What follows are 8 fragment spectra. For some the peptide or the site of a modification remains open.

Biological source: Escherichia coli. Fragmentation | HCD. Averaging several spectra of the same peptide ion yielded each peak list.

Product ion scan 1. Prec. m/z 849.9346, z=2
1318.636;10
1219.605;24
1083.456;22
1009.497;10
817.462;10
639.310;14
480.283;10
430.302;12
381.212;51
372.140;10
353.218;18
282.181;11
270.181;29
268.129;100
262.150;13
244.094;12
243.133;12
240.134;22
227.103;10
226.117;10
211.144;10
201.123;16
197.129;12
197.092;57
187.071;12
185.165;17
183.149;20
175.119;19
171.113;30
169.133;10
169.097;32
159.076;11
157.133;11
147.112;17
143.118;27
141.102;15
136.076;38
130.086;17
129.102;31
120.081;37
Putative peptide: [Formyl]-APAIVMDDADLELAVK (70%); else [Formyl]-APAIVMDDADIELAVK (15%)
Fragment annotation (first sequence):
- 268.129: b3
- 197.092: b2
- 381.212: b4
- 169.097: a2
- 129.102: y1-H2O
- 171.113: internal AV
- 143.118: internal AV-CO
- 240.134: a3
- 353.218: a4
- 130.086: y1-NH3
- 147.112: y1
- 187.071: internal DA
- 430.302: y4
- 243.133: internal LE
- 159.076: internal DA-CO
- 282.181: internal PAI
- 480.283: b5

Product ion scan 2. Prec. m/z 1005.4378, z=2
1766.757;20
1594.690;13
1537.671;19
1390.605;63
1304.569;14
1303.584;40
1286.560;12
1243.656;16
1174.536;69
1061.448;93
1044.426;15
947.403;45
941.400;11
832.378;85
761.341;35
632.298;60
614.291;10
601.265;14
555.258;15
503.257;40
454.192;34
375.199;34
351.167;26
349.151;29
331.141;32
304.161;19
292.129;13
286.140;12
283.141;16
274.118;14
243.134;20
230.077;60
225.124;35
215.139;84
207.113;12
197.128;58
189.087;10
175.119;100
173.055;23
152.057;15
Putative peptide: EIGNGFSELNDAE[Oxidation]DQAER (90%)
Stretches of unproven order: E1-I2, G3-D14
Fragment annotation:
- 175.119: y1
- 215.139: a2
- 230.077: internal ND
- 503.257: y4
- 225.124: b2-H2O
- 375.199: y3
- 454.192: b5-NH3
- 243.134: b2
- 304.161: y2
- 274.118: internal GFS-H2O
- 601.265: b6-NH3
- 292.129: internal GFS

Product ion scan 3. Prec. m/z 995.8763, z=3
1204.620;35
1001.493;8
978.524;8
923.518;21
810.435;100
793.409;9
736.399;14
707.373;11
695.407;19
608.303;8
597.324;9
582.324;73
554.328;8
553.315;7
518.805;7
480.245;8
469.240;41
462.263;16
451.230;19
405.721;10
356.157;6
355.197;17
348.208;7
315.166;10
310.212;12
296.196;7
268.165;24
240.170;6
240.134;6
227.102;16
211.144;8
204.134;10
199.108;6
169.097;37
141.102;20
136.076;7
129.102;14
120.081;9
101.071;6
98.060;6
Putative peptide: A[Trimethyl]GVSNLLDILSAVTGQSIPELEKQFEGK (60%); else none of these (40%)
Fragment annotation:
- 1204.620: y10
- 129.102: y1-H2O
- 736.399: y6
- 315.166: y3-H2O
- 204.134: y2
- 120.081: Imm-F
- 608.303: y5
- 480.245: y4
- 978.524: y8
- 101.071: Imm-Q

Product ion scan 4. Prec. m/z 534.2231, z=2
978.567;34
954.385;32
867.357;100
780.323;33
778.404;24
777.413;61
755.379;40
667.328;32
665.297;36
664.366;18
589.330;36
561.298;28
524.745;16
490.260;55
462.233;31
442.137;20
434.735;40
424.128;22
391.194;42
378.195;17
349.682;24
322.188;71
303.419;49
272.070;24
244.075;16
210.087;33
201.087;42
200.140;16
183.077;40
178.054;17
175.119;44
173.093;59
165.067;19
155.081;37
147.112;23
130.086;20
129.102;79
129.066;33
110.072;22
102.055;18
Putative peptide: [Acetyl]-ASSDNNDFR (99%)
Stretches of unproven order: N5-D7
Fragment annotation:
- 867.357: y7
- 322.188: y2
- 173.093: a2
- 175.119: y1
- 201.087: b2
- 183.077: b2-H2O
- 665.297: y5
- 780.323: y6
- 954.385: y8

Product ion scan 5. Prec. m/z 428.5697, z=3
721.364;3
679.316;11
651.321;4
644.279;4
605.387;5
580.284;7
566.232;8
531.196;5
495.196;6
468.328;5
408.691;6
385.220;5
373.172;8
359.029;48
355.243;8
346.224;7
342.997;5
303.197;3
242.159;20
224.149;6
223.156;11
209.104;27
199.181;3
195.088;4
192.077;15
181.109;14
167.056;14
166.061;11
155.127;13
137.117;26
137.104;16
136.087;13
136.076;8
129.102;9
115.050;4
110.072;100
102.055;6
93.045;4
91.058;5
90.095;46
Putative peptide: AHGGENIHIISK[Label:13C(6)15N(2)] (99%)
Stretches of unproven order: A1-H2, G3-N6
Fragment annotation:
- 110.072: Imm-H
- 209.104: b2
- 137.117: y1-H2O
- 242.159: y2
- 181.109: a2
- 155.127: y1
- 679.316: b7
- 566.232: b6
- 355.243: y3
- 102.055: Imm-E
- 408.691: b8++
- 224.149: y2-H2O
- 605.387: y5
- 468.328: y4
- 115.050: internal GG
- 195.088: internal HG
- 651.321: a7
- 303.197: y5++

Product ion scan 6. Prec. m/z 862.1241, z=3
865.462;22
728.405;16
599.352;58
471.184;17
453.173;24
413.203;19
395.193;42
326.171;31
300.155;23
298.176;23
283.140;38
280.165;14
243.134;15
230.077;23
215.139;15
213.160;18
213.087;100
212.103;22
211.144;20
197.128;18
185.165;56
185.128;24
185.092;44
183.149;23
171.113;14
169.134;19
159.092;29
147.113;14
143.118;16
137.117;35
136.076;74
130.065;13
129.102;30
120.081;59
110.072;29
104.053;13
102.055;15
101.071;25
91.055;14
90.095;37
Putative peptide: [Benzoyl]-LPFAYAK[Label:13C(6)15N(2)]DGISYTFSIVPNALGK (60%); else none of these (40%)
Fragment annotation:
- 136.076: Imm-Y
- 120.081: Imm-F
- 599.352: y6
- 129.102: y1-H2O
- 243.134: y5-NH3++
- 147.113: y1

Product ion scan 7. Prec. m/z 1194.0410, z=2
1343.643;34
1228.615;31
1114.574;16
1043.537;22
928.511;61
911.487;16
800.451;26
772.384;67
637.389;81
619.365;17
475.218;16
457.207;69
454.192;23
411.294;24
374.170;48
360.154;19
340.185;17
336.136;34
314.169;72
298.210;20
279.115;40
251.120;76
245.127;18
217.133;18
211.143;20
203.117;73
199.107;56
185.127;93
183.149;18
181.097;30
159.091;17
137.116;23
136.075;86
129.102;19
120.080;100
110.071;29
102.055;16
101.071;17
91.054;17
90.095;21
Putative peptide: FMGEPEF[Deamidated]TIDNADQYPEILR[Deamidated] (30%); else FMGEPEF[Deamidated]TIDNADQ[Deamidated]YPEILR (15%); else FMGEPEF[Deamidated]TIDN[Deamidated]ADQYPEILR (10%); else none of these (45%)
The site of the modification is ambiguous.
Fragment annotation (first sequence):
- 120.080: Imm-F
- 136.075: Imm-Y
- 251.120: a2
- 279.115: b2
- 336.136: b3
- 340.185: internal PEI
- 101.071: Imm-Q
- 102.055: Imm-E

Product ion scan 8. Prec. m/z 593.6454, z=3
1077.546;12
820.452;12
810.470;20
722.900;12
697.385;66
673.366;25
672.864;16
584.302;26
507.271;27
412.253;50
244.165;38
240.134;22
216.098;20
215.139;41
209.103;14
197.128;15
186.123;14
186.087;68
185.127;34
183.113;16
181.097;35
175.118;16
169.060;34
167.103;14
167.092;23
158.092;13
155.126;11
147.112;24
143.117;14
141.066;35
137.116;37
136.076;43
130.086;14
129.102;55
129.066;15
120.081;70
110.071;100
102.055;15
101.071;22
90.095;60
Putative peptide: ANVS[Propionyl]QVMHIIGDVAGR[Propionyl] (60%); else none of these (40%)
Fragment annotation:
- 110.071: Imm-H
- 186.087: b2
- 136.076: y2-NH3++
- 169.060: b2-NH3
- 101.071: Imm-Q
- 158.092: a2